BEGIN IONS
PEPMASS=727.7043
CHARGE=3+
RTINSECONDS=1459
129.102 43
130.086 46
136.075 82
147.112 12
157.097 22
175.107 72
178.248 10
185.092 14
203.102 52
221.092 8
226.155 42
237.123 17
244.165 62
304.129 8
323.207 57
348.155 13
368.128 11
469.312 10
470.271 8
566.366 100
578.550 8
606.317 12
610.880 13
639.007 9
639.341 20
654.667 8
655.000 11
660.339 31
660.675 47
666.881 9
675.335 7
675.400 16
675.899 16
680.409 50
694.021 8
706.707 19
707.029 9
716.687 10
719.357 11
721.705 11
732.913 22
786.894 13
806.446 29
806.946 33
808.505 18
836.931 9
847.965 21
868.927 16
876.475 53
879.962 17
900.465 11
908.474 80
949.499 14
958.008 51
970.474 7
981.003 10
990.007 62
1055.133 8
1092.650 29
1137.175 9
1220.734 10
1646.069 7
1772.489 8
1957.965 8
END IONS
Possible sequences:
* TTYGM[+15.9949]FDEKGNLKNPPKPK: 99%
Modifications: oxidation on M5
Calculated mass: 2180.0936 Da
Precursor mass error: -1.2 ppm
Bond coverage: 15 of 18
Observed mass: 2180.091 Da
Order not fixed by the main ion series: G10-L12, P16-K17
Assigned peaks:
566.366,y5
136.075,immonium Y
908.474,y16++
175.107,a2
244.165,y2
990.007,y17++
323.207,int(PPK)
876.475,y16-CH4SO++
203.102,b2
958.008,y17-CH4SO++
680.409,y6
660.675,y17+++ isotope
130.086,y1-NH3
129.102,y1-H2O
226.155,y2-H2O
806.946,y14++ isotope
660.339,y17+++
806.446,y14++
1092.650,y10
732.913,y13++
847.965,y15-CH4SO++
808.505,y7
879.962,y15++
675.899,y12++ isotope
675.400,y12++
185.092,b2-H2O
348.155,b3-H2O
610.880,y11++
147.112,y1
721.705,prec-H2O+++
368.128,int(YGM[+15.9949])
981.003,y17-H2O++
469.312,y4
1220.734,y11
666.881,y12-NH3++
694.021,y18+++
470.271,int(NLKN)
221.092,int(YG)

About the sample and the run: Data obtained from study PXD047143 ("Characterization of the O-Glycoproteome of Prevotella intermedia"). Sample source (organism): Prevotella intermedia ATCC 25611 = DSM 20706. The digestion used trypsin. Measured on Orbitrap Fusion Lumos.